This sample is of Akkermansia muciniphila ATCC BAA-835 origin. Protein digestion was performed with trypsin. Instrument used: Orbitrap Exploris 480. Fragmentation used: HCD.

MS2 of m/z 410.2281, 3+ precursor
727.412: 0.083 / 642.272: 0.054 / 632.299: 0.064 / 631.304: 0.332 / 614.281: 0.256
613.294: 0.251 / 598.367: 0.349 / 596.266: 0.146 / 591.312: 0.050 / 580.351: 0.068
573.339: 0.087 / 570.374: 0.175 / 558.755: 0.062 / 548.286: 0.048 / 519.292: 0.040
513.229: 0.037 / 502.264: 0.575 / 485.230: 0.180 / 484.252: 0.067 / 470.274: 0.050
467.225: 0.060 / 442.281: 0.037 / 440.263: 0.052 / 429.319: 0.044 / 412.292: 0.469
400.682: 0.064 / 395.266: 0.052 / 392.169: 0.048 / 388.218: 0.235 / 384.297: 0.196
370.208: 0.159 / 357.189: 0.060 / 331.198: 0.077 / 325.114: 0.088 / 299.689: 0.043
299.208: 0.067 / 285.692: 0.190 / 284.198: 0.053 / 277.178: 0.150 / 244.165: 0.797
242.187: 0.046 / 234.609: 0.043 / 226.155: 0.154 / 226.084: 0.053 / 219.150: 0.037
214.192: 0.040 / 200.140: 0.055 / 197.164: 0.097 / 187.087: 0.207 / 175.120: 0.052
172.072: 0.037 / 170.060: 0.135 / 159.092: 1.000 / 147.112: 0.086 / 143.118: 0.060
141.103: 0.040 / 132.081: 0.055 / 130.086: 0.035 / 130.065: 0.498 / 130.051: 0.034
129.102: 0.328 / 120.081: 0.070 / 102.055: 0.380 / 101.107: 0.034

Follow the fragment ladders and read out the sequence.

The precursor m/z of 410.2281 at charge 3+ translates to a neutral mass of 1227.662 Da.

y series | from C-terminus | start H2O + H+ (19.018):
y1 147.112: +128.094 = K
y2 244.165: +97.053 = P
y3 331.198: +87.033 = S
y4 388.218: +57.020 = G
y5 502.264: +114.046 = N
y6 631.304: +129.040 = E
Gap from the last y ion to MH+: 597.37 = a stretch that the mass alone does not identify

b ions: N-terminus first, starting mass one proton (1.007):
b2 242.187: +241.180 = a gap that could be K + L/I
b3 299.208: +57.021 = G
b4 412.292: +113.084 = L/I
b5 598.367: +186.075 = W
b6 727.412: +129.045 = E

That gives {241.180}GLWENGSPK; these steps do not settle the rest. I and L are not distinguished.

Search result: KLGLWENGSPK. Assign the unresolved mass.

- KL: calculated 241.179, observed 241.180
Whole peptide: calculated 1227.661 Da, measured 1227.662.

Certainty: 99%
Interpreted peaks: 101.107 a1 | 102.055 imm E | 129.102 y1-H2O | 130.086 y1-NH3 | 141.103 b3-H2O^2 | 147.112 y1 | 159.092 imm W | 172.072 internal NG | 214.192 a2 | 226.155 y2-H2O | 242.187 b2 | 244.165 y2 | 284.198 internal LGL | 299.208 b3 | 299.689 b5^2 | 331.198 y3 | 357.189 internal GLW | 370.208 y4-H2O | 384.297 a4 | 388.218 y4 | 395.266 b4-NH3 | 400.682 y7-NH3^2 | 412.292 b4 | 470.274 internal LGLW | 484.252 y5-H2O | 485.230 y5-NH3 | 502.264 y5 | 570.374 a5 | 598.367 b5 | 613.294 y6-H2O | 614.281 y6-NH3 | 631.304 y6 | 727.412 b6